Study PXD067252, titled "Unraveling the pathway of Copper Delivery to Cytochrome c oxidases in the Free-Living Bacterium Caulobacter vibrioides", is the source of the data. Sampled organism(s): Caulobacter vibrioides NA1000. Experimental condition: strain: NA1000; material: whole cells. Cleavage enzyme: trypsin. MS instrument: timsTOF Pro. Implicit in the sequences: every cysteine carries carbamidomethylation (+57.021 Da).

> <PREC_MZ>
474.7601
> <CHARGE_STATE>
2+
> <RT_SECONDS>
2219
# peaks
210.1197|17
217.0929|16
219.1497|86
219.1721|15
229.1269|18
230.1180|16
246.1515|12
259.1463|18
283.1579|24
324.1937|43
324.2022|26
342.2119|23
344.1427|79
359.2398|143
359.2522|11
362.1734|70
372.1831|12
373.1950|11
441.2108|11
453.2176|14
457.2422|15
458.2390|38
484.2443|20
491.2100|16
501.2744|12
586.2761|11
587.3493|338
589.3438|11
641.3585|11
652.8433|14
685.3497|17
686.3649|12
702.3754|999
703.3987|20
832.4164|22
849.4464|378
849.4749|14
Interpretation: VFDIDLAR (almost certain, 99%)
PTMs: none
Molecular formula: C43H69N11O13
Monoisotopic mass: 947.5076 Da
Cleavages seen: 5 of 7
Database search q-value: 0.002
Source protein: MviM-like NAD-dependent oxidoreductase (CCNA_02094, A0A0H3CB32)
Species: Caulobacter vibrioides
Precursor neutral mass: 947.506 Da
Stretches of unproven order: I4-D5, A7-R8
Assigned peaks: 219.1497 = a2, 229.1269 = y2-NH3, 246.1515 = y2, 342.2119 = y3-NH3, 344.1427 = internal-DID, 359.2398 = y3, 362.1734 = b3, 457.2422 = b4-H2O, 491.2100 = internal-FDID, 587.3493 = y5, 685.3497 = b6-H2O, 702.3754 = y6, 832.4164 = y7-NH3, 849.4464 = y7